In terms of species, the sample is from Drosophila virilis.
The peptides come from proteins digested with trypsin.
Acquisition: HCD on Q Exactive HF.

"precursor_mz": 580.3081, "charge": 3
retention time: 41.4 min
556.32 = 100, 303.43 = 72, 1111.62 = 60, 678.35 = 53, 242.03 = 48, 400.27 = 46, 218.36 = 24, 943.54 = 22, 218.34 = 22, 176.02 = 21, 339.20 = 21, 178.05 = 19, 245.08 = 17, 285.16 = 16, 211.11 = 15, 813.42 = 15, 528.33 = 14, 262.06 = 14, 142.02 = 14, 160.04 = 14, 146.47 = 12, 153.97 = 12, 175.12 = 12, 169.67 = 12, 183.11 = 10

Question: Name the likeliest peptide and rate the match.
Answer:
1. LNGVDEPAAESKQPKR, probability 99%

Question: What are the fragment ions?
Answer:
y10(2+)	556.32
y10	1111.62
y12(2+)	678.35
y3	400.27
y8	943.54
DE internal	245.08
b3	285.16
b2-NH3	211.11
y15(2+)	813.42
y4	528.33
y1	175.12

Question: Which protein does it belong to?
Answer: Uncharacterized protein, isoform A (Dvir\GJ14769, B4MEJ1), residues 737 to 752.

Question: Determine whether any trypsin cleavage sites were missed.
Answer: Cleavage did not occur after K12 and K15; the total is 2.

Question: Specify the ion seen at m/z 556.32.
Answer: What appears at m/z 556.32 is y10(2+), namely the last 10 residues (PAAESKQPKR), charge 2+.

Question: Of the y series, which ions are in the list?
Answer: y1, y3, y4, y8, y10, y12 and y15.